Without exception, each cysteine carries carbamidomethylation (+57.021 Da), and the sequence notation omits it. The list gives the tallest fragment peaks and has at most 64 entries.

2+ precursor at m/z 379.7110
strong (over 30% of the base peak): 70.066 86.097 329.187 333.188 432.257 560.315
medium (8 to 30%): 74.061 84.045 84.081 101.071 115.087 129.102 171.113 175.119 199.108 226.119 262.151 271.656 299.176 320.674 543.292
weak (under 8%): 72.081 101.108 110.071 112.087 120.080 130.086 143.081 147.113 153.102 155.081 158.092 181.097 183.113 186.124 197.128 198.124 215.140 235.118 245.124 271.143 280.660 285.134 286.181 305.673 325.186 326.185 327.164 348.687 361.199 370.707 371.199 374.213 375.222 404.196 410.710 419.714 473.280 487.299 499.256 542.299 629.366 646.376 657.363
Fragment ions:
y1	175.119
y2	262.151
y3	333.188
y4	432.257
y5	560.315
y5(2+)	280.660
y6	657.363
y6(2+)	329.187
b2	199.108
b3	327.164
y1-NH3	158.092
y2-NH3	245.124
y5-H2O	542.299
y5-NH3	543.292
y5-H2O(2+)	271.656
y6-NH3(2+)	320.674
b2-H2O	181.097
a1	74.061
a2	171.113
precursor-H2O(2+)	370.707
precursor-NH3(2+)	371.199
PQ-CO internal	198.124
PQ internal	226.119
PQV internal	325.186
imm. P	70.066
imm. V	72.081
imm. Q-NH3	84.045
imm. Q	101.071
imm. R-NH3	112.087
Candidates:
* TPQVASR (0.99)
Modified residues: none; Chemical formula: C31H55N11O11; Monoisotopic mass: 757.4083 Da; Precursor mass error: -1.1 ppm; Share of listed intensity explained: 71%

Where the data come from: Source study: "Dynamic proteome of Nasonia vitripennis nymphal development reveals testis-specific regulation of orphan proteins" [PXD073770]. Material from Nasonia vitripennis was analysed. Cleavage enzyme: trypsin. MS/MS acquired on Q Exactive HF.